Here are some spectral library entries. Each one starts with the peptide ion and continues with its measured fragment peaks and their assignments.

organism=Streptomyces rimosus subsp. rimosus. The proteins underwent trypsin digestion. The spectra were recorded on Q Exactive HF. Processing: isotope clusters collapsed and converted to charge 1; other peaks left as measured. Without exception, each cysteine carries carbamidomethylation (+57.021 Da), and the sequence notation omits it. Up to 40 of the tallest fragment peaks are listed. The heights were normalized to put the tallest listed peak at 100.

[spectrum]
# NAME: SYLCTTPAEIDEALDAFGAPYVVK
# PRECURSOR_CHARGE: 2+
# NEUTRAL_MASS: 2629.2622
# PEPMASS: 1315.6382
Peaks
223.108[9] (a2)
246.182[5] (y2)
251.103[22] (b2)
261.124[6] (int(PY))
274.123[6] (int(LC))
298.141[10] (int(PAE))
334.140[6] (int(DAF))
345.124[7]
352.151[5]
360.193[12] (int(PYV))
364.187[16] (b3)
411.226[6] (int(PAEI))
459.263[5] (int(PYVV))
516.247[5]
524.218[5] (b4)
526.254[7] (int(PAEID))
605.368[50] (y5)
655.296[4] (int(PAEIDE))
676.407[7] (y6)
690.292[8]
708.306[10] (b6-18)
726.327[9]
733.427[24] (y7)
839.412[5]
880.496[16] (y8)
951.534[25] (y9)
954.444[9]
1025.485[6]
1066.560[17] (y10)
1179.646[13] (y11)
1250.682[11] (y12)
1300.609[10]
1379.725[13] (y13)
1494.752[25] (y14)
1607.835[20] (y15)
1736.887[10] (y16)
1904.970[100] (y18)
2006.029[5] (y19)
2108.062[6]
2629.380[12]
Assignment confidence: almost certain

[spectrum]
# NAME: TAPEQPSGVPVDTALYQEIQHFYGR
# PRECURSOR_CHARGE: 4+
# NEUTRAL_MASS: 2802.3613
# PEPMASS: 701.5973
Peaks
197.129[14] (int(VP))
200.103[13]
201.123[13]
227.103[15] (int(PE))
270.109[14] (int(DTA-18))
288.119[12] (int(DTA))
312.155[29] (int(PVD))
313.188[20]
355.162[56] (int(PEQ))
395.198[24]
413.202[12] (int(PVDT))
484.239[14] (int(PVDTA))
542.273[24] (y4)
597.332[12]
679.331[44] (y5)
695.337[27]
750.341[19] (b8-18)
768.353[23] (b8)
807.388[39] (y6)
849.409[13] (b9-18)
867.419[23] (b9)
920.466[40] (y7)
990.584[18]
1049.518[45] (y8)
1089.661[13]
1160.554[28] (b12-18)
1177.577[60] (y9)
1221.613[14]
1334.696[13]
1340.639[100] (y10)
1453.723[56] (y11)
1524.761[29] (y12)
1625.808[20] (y13)
1722.822[12] (y14-18)
1740.835[59] (y14)
1791.879[12]
1805.969[13]
1904.965[16]
1918.942[23] (y16-18)
1936.958[82] (y16)
Assignment confidence: almost certain

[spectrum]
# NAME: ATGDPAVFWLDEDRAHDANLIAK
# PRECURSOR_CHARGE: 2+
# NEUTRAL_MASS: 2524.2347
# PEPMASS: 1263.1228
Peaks
175.119[5]
191.087[4]
268.166[5] (int(PAV))
272.173[7]
345.141[3] (b4)
513.231[8] (b6)
612.300[13] (b7)
616.302[5]
629.401[11] (y6)
759.372[8] (b8)
945.455[3] (b9)
1018.510[4]
1084.526[5]
1106.556[4]
1108.616[6] (y10)
1155.055[8]
1245.638[3]
1352.689[7] (y12)
1467.711[3] (y13)
1468.731[3]
1549.788[5]
1553.729[3]
1581.823[4]
1737.801[14]
1766.900[8] (y15)
1767.885[19]
1851.886[15]
1894.937[14]
1894.951[14]
1896.904[5] (y16-17)
1897.872[11]
1913.962[19] (y16)
1964.974[6]
2081.940[17] (b19)
2164.091[5] (y19-17)
2182.119[61]
2196.026[17]
2379.152[6] (b22)
2508.242[13]
2525.243[100] (p)
Assignment confidence: almost certain

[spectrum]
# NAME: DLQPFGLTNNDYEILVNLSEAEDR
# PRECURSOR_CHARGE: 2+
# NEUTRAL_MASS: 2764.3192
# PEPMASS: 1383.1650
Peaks
201.124[21] (a2)
217.134[9]
229.118[13] (b2)
290.146[13] (y2)
302.151[20] (int(PFG))
357.177[11] (b3)
387.239[13]
415.236[11] (int(PFGL))
490.227[21] (y4)
498.275[10]
619.268[9] (y5)
627.316[9]
706.301[44] (y6)
768.430[11]
771.406[10] (b7)
819.384[24] (y7)
859.393[14]
933.429[100] (y8)
1032.499[57] (y9)
1145.583[77] (y10)
1151.501[11]
1258.666[36] (y11)
1360.637[9]
1387.710[35] (y12)
1550.775[45] (y13)
1665.800[24] (y14)
1721.915[27]
1762.847[9]
1779.844[30] (y15)
1893.886[42] (y16)
1977.913[10] (y17-17)
1994.944[35] (y17)
1996.894[9]
2108.034[14] (y18)
2165.045[32] (y19)
2312.104[10] (y20)
2391.140[12] (y21-18)
2409.161[26] (y21)
2409.187[15]
2411.124[9]
Assignment confidence: almost certain

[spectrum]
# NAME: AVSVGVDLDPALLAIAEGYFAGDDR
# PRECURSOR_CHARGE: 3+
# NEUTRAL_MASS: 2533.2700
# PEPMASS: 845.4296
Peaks
175.119[31] (y1)
185.129[13] (int(AL))
229.119[12] (int(DL))
240.135[19] (b3-18)
258.145[14] (b3)
274.187[12]
282.181[8] (int(PAL))
290.146[42] (y2)
300.155[13]
339.202[15] (b4-18)
396.226[11] (b5-18)
462.195[20] (y4)
466.304[9] (int(PALLA))
533.232[23] (y5)
569.315[9]
633.339[11]
680.299[37] (y6)
809.445[9]
843.364[28] (y7)
854.427[7]
856.418[8]
894.478[19]
900.385[100] (y8)
904.451[18]
965.530[9]
967.511[11]
1024.531[38] (b11)
1029.427[65] (y9)
1088.575[18]
1100.465[94] (y10)
1137.619[38] (b12)
1161.627[30]
1161.635[13]
1213.550[38] (y11)
1250.705[12] (b13)
1284.586[32] (y12)
1397.667[15] (y13)
1690.888[35]
1950.962[8]
2248.120[9]
Assignment confidence: almost certain